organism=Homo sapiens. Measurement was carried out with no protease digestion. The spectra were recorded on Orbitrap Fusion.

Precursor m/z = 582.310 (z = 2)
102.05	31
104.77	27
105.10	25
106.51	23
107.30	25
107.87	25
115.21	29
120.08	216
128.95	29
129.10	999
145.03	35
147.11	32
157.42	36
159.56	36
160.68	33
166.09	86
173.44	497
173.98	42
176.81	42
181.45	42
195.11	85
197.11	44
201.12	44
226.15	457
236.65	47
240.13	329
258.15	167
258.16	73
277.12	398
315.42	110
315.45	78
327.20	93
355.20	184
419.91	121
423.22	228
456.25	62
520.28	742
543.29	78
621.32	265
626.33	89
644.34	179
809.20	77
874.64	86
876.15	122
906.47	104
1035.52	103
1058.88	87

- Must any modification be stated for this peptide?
  The answer is no.

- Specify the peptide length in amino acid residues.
  9 amino acid residues.

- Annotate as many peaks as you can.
  E immonium (102.05), F immonium (120.08), y1 (166.09), int VT (201.12), int PK (226.15), b2-18 (240.13), b2 (258.15), y2-18 (277.12), int TPK (327.20), int PKE (355.20), y3 (423.22), int TPKE (456.25), y4 (520.28), b4 (543.29), y5 (621.32), b5-18 (626.33), b5 (644.34), y7 (906.47), y8 (1035.52)

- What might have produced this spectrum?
  KEWVTPKEF (0.99)

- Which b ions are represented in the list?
  b2, b4 and b5.